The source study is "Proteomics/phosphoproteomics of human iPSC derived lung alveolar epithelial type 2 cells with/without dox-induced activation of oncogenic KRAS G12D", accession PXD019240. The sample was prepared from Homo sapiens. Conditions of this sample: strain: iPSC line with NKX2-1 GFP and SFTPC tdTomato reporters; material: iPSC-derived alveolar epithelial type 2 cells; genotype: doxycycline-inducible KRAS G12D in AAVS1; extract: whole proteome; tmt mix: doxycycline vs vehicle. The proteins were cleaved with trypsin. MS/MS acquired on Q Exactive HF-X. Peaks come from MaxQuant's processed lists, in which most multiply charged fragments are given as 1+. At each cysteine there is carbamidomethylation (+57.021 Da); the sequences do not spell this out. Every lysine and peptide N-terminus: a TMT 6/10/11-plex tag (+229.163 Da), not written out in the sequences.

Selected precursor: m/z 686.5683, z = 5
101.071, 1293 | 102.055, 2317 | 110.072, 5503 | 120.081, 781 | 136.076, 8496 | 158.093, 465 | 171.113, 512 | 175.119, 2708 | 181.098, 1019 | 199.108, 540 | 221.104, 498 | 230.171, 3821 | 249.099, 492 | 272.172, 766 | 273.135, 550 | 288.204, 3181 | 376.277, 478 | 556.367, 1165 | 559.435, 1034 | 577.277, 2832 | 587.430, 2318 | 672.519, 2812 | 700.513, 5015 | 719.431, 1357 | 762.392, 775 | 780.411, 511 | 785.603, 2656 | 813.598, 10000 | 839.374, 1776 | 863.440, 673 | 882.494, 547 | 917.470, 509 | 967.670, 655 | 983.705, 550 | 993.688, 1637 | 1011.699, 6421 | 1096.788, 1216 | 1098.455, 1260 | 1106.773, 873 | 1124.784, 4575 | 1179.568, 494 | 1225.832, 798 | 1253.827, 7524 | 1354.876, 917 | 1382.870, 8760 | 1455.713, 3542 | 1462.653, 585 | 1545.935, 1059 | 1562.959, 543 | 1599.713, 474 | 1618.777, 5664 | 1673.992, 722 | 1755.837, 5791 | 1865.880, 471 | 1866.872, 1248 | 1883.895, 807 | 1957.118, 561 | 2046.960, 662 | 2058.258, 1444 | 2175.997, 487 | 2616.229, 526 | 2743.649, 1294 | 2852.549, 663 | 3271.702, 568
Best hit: KIIPTLEEYQHYKGSDFDCELR
How sure: 99%
Alternative assignments: -
Chemical formula: C146[13C]12H245N34[15N]3O45S
Matched intensity: 89%
Bond coverage: 16 of 21
Taxon: Homo sapiens
Stretches of unproven order: P4-T5, G14-D16, F17-D18, C19-E20
Marked peaks: 813.598 b3+, 1382.870 b8+, 136.076 immonium Y, 1253.827 b7+, 1011.699 b5+, 1755.837 y12+, 1618.777 y11+, 110.072 immonium H, 700.513 b2+, 1124.784 b6+, 230.171 cleaved tag, 1455.713 y10+, 288.204 y2+, 577.277 y4+, 672.519 a2+, 175.119 y1+, 785.603 a3+, 587.430 b1+, 102.055 immonium E, 839.374 y6+, 993.688 b5-H2O+, 101.071 immonium Q, 1098.455 y9+, 1866.872 y13-NH3+, 1096.788 a6+, 1545.935 b9+, 559.435 a1+, 181.098 int PT-H2O, 1354.876 a8+, 1106.773 b6-H2O+, 1883.895 y13+, 1225.832 a7+, 120.081 immonium F, 1673.992 b10+, 2852.549 b18+, 2046.960 y14+, 983.705 a5+, 199.108 int PT, 2616.229 y19+, 171.113 int PT-CO, 2175.997 y15+, 1865.880 y13-H2O+, 158.093 y1-NH3+